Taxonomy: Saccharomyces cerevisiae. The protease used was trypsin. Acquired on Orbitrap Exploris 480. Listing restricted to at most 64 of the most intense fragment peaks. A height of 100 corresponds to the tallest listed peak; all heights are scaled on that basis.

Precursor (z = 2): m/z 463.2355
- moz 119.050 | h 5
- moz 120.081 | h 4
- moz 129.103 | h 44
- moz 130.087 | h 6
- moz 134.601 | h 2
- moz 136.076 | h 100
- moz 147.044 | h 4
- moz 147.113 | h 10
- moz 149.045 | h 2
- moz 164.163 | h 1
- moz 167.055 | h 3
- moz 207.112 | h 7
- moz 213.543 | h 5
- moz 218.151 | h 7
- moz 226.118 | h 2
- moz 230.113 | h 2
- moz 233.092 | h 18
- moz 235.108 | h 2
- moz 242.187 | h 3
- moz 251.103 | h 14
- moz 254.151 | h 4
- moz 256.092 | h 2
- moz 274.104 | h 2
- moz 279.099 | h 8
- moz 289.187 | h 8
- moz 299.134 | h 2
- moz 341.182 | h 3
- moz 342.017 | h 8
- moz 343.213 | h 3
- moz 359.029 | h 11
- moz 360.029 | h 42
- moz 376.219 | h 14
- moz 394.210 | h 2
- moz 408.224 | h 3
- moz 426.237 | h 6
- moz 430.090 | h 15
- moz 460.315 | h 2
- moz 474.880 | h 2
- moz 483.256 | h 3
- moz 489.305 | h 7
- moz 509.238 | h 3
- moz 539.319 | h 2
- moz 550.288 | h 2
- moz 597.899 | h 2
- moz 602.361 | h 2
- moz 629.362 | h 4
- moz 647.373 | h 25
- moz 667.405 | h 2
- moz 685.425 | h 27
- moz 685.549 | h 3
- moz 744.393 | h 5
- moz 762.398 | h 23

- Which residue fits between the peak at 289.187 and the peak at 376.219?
  Difference 87.032, in line with serine (S) (residue mass 87.032).

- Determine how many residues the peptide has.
  Number of residues: 9.

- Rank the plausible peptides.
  {"YDGTLSAAK": "confident"}

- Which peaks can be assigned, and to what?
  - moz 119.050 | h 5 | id ?
- moz 120.081 | h 4 | id ?
- moz 129.103 | h 44 | id y1-H2O
- moz 130.087 | h 6 | id y1-NH3
- moz 134.601 | h 2 | id ?
- moz 136.076 | h 100 | id imm. Y
- moz 147.044 | h 4 | id ?
- moz 147.113 | h 10 | id y1
- moz 149.045 | h 2 | id ?
- moz 164.163 | h 1 | id ?
- moz 167.055 | h 3 | id ?
- moz 207.112 | h 7 | id ?
- moz 213.543 | h 5 | id ?
- moz 218.151 | h 7 | id y2
- moz 226.118 | h 2 | id ?
- moz 230.113 | h 2 | id internal-SAA
- moz 233.092 | h 18 | id ?
- moz 235.108 | h 2 | id ?
- moz 242.187 | h 3 | id ?
- moz 251.103 | h 14 | id a2
- moz 254.151 | h 4 | id ?
- moz 256.092 | h 2 | id internal-DGT-H2O
- moz 274.104 | h 2 | id internal-DGT
- moz 279.099 | h 8 | id b2
- moz 289.187 | h 8 | id y3
- moz 299.134 | h 2 | id ?
- moz 341.182 | h 3 | id ?
- moz 342.017 | h 8 | id ?
- moz 343.213 | h 3 | id ?
- moz 359.029 | h 11 | id ?
- moz 360.029 | h 42 | id ?
- moz 376.219 | h 14 | id y4
- moz 394.210 | h 2 | id ?
- moz 408.224 | h 3 | id ?
- moz 426.237 | h 6 | id ?
- moz 430.090 | h 15 | id ?
- moz 460.315 | h 2 | id ?
- moz 474.880 | h 2 | id ?
- moz 483.256 | h 3 | id ?
- moz 489.305 | h 7 | id y5
- moz 509.238 | h 3 | id ?
- moz 539.319 | h 2 | id ?
- moz 550.288 | h 2 | id ?
- moz 597.899 | h 2 | id ?
- moz 602.361 | h 2 | id ?
- moz 629.362 | h 4 | id y7-H2O
- moz 647.373 | h 25 | id y7
- moz 667.405 | h 2 | id ?
- moz 685.425 | h 27 | id ?
- moz 685.549 | h 3 | id ?
- moz 744.393 | h 5 | id y8-H2O
- moz 762.398 | h 23 | id y8

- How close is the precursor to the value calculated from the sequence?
  The calculated m/z is 463.2349, so the error is +1.3 ppm.